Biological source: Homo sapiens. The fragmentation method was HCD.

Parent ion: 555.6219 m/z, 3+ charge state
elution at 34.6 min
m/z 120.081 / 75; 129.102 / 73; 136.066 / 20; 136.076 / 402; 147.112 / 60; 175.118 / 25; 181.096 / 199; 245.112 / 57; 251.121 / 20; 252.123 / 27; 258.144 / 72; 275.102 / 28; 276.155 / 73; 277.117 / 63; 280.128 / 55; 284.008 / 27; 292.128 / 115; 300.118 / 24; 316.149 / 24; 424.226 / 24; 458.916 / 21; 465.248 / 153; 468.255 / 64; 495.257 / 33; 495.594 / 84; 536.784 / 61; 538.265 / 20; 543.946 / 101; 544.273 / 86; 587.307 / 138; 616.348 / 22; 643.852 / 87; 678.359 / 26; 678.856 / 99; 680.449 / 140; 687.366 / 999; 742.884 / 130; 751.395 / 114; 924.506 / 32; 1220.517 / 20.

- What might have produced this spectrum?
  YQSITHYRPVSASR
Est. probability: 99%
Not ruled out: n/a

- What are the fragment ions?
  * 687.366 = y12^2
* 136.076 = imm. Y
* 587.307 = y10^2
* 742.884 = y13-NH3^2
* 292.128 = b2
* 751.395 = y13^2
* 678.856 = y12-NH3^2
* 643.852 = y11^2
* 258.144 = internal VSA
* 468.255 = y8^2
* 536.784 = y9^2
* 275.102 = b2-NH3
* 678.359 = y12-H2O^2
* 175.118 = y1

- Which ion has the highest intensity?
  m/z 687.366 is y12^2: the last 12 residues (SITHYRPVSASR), charge 2+.

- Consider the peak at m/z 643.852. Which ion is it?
  That peak, m/z 643.852, is y11^2: the last 11 residues (ITHYRPVSASR), charge 2+.